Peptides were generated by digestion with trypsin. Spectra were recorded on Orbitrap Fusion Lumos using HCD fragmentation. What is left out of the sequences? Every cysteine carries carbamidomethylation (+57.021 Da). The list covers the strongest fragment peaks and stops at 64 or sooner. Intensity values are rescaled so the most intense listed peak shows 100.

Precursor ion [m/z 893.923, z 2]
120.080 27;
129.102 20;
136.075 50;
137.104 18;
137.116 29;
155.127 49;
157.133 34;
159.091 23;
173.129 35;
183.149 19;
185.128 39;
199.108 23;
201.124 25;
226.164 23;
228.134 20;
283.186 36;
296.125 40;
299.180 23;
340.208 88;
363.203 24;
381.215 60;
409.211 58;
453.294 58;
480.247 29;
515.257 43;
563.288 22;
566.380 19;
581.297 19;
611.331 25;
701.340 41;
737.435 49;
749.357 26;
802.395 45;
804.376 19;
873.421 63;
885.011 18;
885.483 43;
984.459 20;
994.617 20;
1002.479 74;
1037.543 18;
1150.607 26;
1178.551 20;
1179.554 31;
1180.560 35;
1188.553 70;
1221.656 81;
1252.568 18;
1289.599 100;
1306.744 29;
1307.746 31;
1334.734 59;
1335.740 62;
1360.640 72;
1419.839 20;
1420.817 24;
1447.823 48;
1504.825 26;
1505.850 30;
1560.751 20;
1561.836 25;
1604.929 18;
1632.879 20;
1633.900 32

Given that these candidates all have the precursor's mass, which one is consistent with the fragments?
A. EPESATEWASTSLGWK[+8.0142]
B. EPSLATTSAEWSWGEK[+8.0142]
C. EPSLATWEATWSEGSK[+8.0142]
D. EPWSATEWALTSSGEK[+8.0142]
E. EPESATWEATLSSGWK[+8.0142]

C
Count of matched b and y ions: 2 for A, 5 for B, 11 for C, 3 for D and 2 for E.

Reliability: 99%
Matched peaks: [(137.116, "y1-H2O"), (155.127, "y1"), (159.091, "W immonium"), (199.108, "a2"), (296.125, "b3-H2O"), (299.180, "y3"), (409.211, "b4-H2O"), (480.247, "b5-H2O"), (515.257, "y5"), (581.297, "b6-H2O"), (701.340, "y6"), (802.395, "y7"), (873.421, "y8"), (984.459, "y9-H2O"), (1002.479, "y9"), (1188.553, "y10"), (1289.599, "y11"), (1360.640, "y12"), (1560.751, "y14")]